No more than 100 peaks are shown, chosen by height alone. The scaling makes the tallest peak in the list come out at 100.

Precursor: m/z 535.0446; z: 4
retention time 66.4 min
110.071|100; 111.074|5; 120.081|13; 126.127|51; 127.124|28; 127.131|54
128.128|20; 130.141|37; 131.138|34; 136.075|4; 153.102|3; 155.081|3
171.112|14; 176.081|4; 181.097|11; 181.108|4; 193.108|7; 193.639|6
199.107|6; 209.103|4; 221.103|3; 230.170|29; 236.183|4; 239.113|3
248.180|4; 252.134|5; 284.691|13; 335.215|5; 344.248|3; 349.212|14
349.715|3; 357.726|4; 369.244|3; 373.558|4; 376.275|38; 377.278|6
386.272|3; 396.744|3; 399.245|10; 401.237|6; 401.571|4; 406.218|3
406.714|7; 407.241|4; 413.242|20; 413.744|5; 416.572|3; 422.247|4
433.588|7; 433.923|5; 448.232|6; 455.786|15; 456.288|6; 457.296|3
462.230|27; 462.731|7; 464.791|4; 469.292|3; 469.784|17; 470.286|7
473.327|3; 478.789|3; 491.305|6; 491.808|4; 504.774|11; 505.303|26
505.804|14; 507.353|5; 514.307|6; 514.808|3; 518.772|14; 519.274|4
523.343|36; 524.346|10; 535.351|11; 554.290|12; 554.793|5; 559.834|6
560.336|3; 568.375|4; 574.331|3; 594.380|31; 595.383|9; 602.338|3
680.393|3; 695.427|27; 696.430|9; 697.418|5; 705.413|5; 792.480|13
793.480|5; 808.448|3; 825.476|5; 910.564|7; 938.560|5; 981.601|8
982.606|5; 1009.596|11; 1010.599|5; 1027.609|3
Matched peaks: y1 376.275, y2 523.343, y3 594.380, y4 695.427, y5 792.480, y5^2 396.744, b1 386.272, b1^2 193.639, b5^2 462.230, b6^2 518.772, b7^2 554.290, b3-98 568.375, b3-98^2 284.691, b4-98 697.418, b4-98^2 349.212, b5-98 825.476, b5-98^2 413.242, b6-98 938.560, b6-98^2 469.784, b7-98 1009.596, b7-98^2 505.303, TP-28 internal 171.112, TP-18 internal 181.097, AH-28 internal 181.108, TP internal 199.107, AH internal 209.103, HT-18 internal 221.103, HT internal 239.113, immonium H 110.071, immonium F 120.081, intact tag 230.170, reporter ion 126.127, reporter ion 127.124, reporter ion 127.131, reporter ion 128.128, reporter ion 130.141, reporter ion 131.138, immonium H M+1 111.074, b4-98^2 M+1 349.715, y1 M+1 377.278, b5-98^2 M+1 413.744, b5^2 M+1 462.731, b6-98^2 M+1 470.286, b7-98^2 M+1 505.804, b6^2 M+1 519.274, y2 M+1 524.346, b7^2 M+1 554.793, y3 M+1 595.383, y4 M+1 696.430, y5 M+1 793.480, b7-98 M+1 1010.599
Candidates:
- [TMT6plex]-RLS[Phospho]EQLAHTPTAFK[TMT6plex] (0.99)
PTMs: a TMT 6/10/11-plex tag on the N-terminus, phosphorylation on S3 and a TMT 6/10/11-plex tag on K14; Molecular formula: C87[13C]8H156N23[15N]2O28P; Theoretical neutral mass: 2136.1498 Da; Matched intensity: 77%; Taxon: Homo sapiens; Precursor neutral mass: 2136.149 Da; Order taken from the database: L2-Q5, H8-T9

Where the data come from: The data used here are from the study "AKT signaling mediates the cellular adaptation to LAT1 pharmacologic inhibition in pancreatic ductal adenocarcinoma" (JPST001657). Organism(s): Homo sapiens. Proteins were subjected to digestion with trypsin. Source instrument: Q Exactive.